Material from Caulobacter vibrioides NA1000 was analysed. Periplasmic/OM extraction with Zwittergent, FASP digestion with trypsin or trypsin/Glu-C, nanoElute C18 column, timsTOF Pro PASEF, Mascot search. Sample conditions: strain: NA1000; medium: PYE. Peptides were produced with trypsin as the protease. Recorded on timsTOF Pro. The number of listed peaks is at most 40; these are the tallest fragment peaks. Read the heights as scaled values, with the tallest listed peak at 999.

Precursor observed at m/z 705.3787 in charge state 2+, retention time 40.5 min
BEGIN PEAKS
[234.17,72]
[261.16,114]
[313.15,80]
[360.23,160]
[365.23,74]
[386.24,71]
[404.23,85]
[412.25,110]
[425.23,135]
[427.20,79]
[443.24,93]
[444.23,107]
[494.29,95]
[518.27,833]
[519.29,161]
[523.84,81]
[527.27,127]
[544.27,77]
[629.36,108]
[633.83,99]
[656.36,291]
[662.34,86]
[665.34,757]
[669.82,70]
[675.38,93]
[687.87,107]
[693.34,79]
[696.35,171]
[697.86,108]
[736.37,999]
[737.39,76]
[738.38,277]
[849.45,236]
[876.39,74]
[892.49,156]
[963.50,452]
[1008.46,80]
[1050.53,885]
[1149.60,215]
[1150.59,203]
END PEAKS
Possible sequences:
1. LFVSNLAFGGATGR | 99%
Elemental formula: C64H100N18O18
Calculated monoisotopic mass: 1408.7463 Da
Error: -2.4 ppm
From protein: TonB-dependent receptor (CCNA_03574, A0A0H3CDQ6)
Protein's organism: Caulobacter vibrioides
Observed mass: 1408.743 Da
Order taken from the database: L1-F2, A11-R14
Ion assignments: b2 = 261.16 | b3 = 360.23 | y4 = 404.23 | y9 2+ = 425.23 | y5-H2O = 443.24 | y5-NH3 = 444.23 | y6 = 518.27 | y7 = 665.34 | y8 = 736.37 | y9 = 849.45 | b8 = 892.49 | y10 = 963.50 | y11 = 1050.53 | y12 = 1149.60